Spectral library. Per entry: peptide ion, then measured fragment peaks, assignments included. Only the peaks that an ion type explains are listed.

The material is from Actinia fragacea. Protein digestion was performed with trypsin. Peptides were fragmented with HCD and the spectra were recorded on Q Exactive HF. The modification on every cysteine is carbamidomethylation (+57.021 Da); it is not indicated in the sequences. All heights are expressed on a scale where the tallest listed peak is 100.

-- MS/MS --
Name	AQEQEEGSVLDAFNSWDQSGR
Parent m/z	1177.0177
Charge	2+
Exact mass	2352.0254
m/z  Relative intensity [%]  ion
101.071  8  imm. Q
175.119  24  y1
183.076  15  b2-NH3
200.103  57  b2
232.140  23  y2
240.098  22  internal QE-H2O
258.108  35  internal QE
319.173  26  y3
329.146  26  b3
369.141  19  internal EQE-H2O
386.167  14  internal QEQ
387.150  17  internal EQE
440.176  13  b4-NH3
447.230  54  y4
457.202  13  b4
562.257  47  y5
586.246  21  b5
697.278  12  b6-H2O
715.286  14  b6
748.338  42  y6
772.309  9  b7
835.369  38  y7
841.327  9  b8-H2O
859.342  9  b8
940.399  15  b9-H2O
949.411  63  y8
958.414  9  b9
1096.480  45  y9
1167.514  63  y10
1168.503  46  p-NH3(2+)
1282.541  89  y11
1395.628  100  y12
1494.691  37  y13
1581.723  25  y14
1620.729  9  y15-H2O
1638.743  63  y15
1767.802  34  y16
1896.830  13  y17
Certainty: 99%

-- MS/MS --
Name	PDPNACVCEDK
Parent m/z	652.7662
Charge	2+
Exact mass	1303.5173
m/z  Relative intensity [%]  ion
129.102  100  y1-H2O
130.087  25  y1-NH3
133.043  17  imm. C(cam)
147.113  52  y1
158.093  11  internal NA-CO
184.108  17  internal PN-CO
185.092  77  a2
186.087  13  internal NA
195.077  14  b2-H2O
212.103  38  internal PN
213.087  78  b2
262.141  19  y2
283.140  26  internal PNA
373.173  11  y3-H2O
538.214  20  y9-NH3(2+)
546.726  95  y9(2+)
551.214  65  y4
604.239  10  y10(2+)
650.281  24  y5
810.309  55  y6
881.347  58  y7
995.388  57  y8
1074.444  12  y9-H2O
1092.443  97  y9
1207.458  17  y10
Certainty: 99%

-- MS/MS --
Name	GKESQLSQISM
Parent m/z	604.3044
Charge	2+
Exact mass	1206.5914
m/z  Relative intensity [%]  ion
101.071  27  imm. Q
102.056  18  imm. E
104.053  43  imm. M
150.059  88  y1
186.124  20  b2
237.091  100  y2
297.156  9  b3-H2O
311.171  9  internal SQL-H2O
315.167  11  b3
327.130  9  internal ESQ-H2O
329.182  24  internal SQL
345.141  8  internal ESQ
530.257  11  b5
643.341  26  b6
730.372  13  b7
840.422  12  b8-H2O
841.409  9  b8-NH3
858.431  37  b8
971.515  17  b9
Certainty: 99%

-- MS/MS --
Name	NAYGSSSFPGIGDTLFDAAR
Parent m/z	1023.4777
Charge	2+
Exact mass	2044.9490
m/z  Relative intensity [%]  ion
136.076  18  imm. Y
158.093  7  a2
175.119  5  y1
186.088  11  b2
317.194  12  y3
349.151  12  b3
406.172  3  b4
579.285  4  y5
616.815  6  y12(2+)
793.416  12  y7
908.445  3  y8
965.466  23  y9
1078.548  5  y10
1135.565  9  y11
1232.625  100  y12
1379.697  13  y13
1466.720  8  y14
1553.750  8  y15
1697.802  11  y17
Certainty: 99%